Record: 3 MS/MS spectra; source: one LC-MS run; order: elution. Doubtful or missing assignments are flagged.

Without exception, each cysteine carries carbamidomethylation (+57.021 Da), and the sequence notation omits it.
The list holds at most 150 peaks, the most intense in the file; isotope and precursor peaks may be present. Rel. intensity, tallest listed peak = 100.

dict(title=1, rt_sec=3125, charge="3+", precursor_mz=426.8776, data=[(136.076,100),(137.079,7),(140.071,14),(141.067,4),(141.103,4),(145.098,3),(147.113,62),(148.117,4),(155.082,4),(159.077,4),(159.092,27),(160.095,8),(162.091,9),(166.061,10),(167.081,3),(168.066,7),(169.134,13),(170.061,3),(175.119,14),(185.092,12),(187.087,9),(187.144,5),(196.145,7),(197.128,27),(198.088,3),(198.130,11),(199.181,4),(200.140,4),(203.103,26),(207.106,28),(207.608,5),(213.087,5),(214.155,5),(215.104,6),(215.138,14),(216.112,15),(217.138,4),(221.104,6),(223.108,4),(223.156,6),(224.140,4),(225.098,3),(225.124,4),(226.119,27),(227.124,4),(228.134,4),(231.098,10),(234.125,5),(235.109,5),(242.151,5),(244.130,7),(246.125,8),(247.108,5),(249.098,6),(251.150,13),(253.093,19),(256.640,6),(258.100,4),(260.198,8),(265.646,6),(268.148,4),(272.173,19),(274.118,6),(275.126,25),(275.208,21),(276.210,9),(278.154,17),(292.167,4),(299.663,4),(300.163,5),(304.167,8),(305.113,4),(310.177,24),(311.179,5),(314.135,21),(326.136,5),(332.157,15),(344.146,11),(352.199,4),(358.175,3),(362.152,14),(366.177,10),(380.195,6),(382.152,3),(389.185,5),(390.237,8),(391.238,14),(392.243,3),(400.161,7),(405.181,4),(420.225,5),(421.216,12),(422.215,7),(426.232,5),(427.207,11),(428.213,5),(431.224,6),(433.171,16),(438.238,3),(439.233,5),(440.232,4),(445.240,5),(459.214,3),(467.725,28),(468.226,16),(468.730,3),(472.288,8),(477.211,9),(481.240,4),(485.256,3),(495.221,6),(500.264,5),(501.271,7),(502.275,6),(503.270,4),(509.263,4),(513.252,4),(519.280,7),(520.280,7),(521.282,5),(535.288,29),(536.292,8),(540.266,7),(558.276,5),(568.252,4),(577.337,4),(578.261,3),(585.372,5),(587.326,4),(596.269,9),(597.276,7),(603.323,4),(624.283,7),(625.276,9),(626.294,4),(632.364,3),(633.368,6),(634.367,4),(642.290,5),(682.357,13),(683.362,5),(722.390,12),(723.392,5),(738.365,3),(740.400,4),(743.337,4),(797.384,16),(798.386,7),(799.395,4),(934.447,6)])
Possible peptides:
  TEIHDFPQYK picked at isotope +1, probability 0.99
Modified residues: none | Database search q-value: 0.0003
Peak assignments: [(136.076, "Y immonium"), (147.113, "y(1)"), (535.288, "y(4)"), (467.725, "y(7)++"), (203.103, "a(2)"), (310.177, "y(2)"), (797.384, "y(6)"), (468.226, "y(7)++ isotope"), (682.357, "y(5)"), (231.098, "b(2)"), (366.177, "internal IHD"), (596.269, "b(5)"), (536.292, "y(4) isotope"), (798.386, "y(6) isotope"), (400.161, "internal HDF"), (597.276, "b(5) isotope"), (137.079, "Y immonium isotope"), (934.447, "y(7)"), (495.221, "internal EIHD"), (380.195, "internal EIH"), (683.362, "y(5) isotope"), (213.087, "b(2)-H2O"), (389.185, "internal PQY"), (420.225, "y(3)-H2O"), (311.179, "y(2) isotope"), (292.167, "y(2)-H2O"), (268.148, "y(4)++"), (148.117, "y(1) isotope"), (743.337, "b(6)"), (799.395, "y(6) 2nd isotope"), (481.240, "b(4)"), (438.238, "y(3)"), (459.214, "y(7)-NH3++"), (578.261, "b(5)-H2O"), (468.730, "y(7)++ 2nd isotope")]

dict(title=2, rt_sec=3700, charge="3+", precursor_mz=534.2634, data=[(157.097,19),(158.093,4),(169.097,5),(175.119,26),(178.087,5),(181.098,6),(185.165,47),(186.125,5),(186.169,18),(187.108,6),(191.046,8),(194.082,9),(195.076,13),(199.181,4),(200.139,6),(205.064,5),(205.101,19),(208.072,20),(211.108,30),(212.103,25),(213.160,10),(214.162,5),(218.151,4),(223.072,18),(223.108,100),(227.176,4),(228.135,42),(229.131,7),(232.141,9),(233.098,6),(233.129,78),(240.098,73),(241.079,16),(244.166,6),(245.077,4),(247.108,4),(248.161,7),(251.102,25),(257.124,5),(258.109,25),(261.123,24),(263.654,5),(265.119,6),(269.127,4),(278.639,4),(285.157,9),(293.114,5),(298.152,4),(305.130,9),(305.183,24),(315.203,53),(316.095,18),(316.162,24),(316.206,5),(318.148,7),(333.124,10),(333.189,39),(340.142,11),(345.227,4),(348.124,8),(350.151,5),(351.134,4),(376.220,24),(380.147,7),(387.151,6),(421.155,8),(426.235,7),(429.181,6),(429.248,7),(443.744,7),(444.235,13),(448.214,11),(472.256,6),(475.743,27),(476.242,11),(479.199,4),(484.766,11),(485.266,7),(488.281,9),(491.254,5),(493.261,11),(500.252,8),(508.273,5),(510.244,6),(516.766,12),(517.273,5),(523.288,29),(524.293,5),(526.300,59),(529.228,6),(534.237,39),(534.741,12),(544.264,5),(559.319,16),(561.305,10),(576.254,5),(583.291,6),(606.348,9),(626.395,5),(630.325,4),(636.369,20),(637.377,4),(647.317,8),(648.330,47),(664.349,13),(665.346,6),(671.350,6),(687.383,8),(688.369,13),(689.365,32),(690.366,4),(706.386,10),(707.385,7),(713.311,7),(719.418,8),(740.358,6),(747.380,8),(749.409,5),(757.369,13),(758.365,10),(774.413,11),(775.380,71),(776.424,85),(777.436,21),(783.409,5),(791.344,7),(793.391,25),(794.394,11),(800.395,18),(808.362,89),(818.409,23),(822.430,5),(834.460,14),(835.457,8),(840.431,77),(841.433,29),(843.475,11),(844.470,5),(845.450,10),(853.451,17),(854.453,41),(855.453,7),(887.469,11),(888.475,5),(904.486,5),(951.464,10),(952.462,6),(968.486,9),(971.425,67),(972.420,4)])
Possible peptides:
  AADEAAVQASQAALER, probability 0.75
Peak assignments: [(240.098, "b(3)-H2O"), (175.119, "y(1)"), (258.109, "b(3)"), (559.319, "y(5)"), (774.413, "y(7)"), (845.450, "y(8)"), (488.281, "y(4)"), (687.383, "y(6)"), (529.228, "b(6)"), (387.151, "b(4)"), (158.093, "y(1)-NH3")]

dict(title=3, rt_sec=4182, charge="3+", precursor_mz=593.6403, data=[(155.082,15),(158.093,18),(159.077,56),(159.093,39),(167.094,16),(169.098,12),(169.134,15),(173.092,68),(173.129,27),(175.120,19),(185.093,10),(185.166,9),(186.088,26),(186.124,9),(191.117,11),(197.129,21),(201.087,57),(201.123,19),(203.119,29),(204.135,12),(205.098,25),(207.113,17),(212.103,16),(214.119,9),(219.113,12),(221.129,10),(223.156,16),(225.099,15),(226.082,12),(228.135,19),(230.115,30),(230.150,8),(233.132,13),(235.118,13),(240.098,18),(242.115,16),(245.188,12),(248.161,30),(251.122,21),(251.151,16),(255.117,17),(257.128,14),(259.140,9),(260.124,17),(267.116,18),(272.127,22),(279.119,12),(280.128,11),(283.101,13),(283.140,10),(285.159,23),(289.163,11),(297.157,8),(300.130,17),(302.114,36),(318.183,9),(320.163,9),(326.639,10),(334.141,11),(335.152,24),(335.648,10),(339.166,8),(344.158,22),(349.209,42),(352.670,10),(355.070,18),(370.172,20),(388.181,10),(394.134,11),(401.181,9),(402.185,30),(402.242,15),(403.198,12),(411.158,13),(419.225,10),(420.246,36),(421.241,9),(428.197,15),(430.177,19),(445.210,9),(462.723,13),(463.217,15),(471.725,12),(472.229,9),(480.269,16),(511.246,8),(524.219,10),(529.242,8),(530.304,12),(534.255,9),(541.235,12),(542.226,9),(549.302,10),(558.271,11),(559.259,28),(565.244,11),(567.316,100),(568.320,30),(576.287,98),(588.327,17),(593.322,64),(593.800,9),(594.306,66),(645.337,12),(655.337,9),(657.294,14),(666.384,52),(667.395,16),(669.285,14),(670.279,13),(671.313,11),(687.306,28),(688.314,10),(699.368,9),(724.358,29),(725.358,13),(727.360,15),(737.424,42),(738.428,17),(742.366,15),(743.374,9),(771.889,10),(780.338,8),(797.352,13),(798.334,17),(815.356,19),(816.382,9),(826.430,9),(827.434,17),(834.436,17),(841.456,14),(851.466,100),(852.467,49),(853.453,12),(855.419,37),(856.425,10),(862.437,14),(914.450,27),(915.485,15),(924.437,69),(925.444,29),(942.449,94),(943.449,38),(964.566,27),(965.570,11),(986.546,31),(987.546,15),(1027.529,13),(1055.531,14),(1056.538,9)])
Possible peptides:
  SATQGNQQINAVFATTK, probability 0.99
Modified residues: none | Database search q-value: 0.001
Peak assignments: [(567.316, "y(5)"), (851.466, "y(8)"), (159.077, "b(2)"), (666.384, "y(6)"), (852.467, "y(8) isotope"), (349.209, "y(3)"), (737.424, "y(7)"), (420.246, "y(4)"), (248.161, "y(2)"), (568.320, "y(5) isotope"), (687.306, "b(7)"), (285.159, "internal NAV"), (370.172, "b(4)-H2O"), (260.124, "b(3)"), (834.436, "y(8)-NH3"), (300.130, "internal QGN"), (798.334, "b(8)-NH3"), (738.428, "y(7) isotope"), (242.115, "b(3)-H2O"), (797.352, "b(8)-H2O"), (670.279, "b(7)-NH3"), (541.235, "b(6)-H2O"), (688.314, "b(7) isotope"), (549.302, "y(5)-H2O"), (388.181, "b(4)"), (542.226, "b(6)-NH3"), (318.183, "internal AVF"), (401.181, "internal TQGN"), (445.210, "b(5)"), (320.163, "internal FAT"), (230.150, "y(2)-H2O")]

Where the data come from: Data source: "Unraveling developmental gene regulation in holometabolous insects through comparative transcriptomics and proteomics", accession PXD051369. The sample was sourced from Bombyx mori. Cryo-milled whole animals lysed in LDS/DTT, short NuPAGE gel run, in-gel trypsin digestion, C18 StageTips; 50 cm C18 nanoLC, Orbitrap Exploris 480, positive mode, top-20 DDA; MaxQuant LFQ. Sample conditions: material: whole animal; time: egg, freshly laid (white); stage: egg. The enzyme used for digestion was trypsin. MS2 spectra: HCD, acquired on Orbitrap Exploris 480.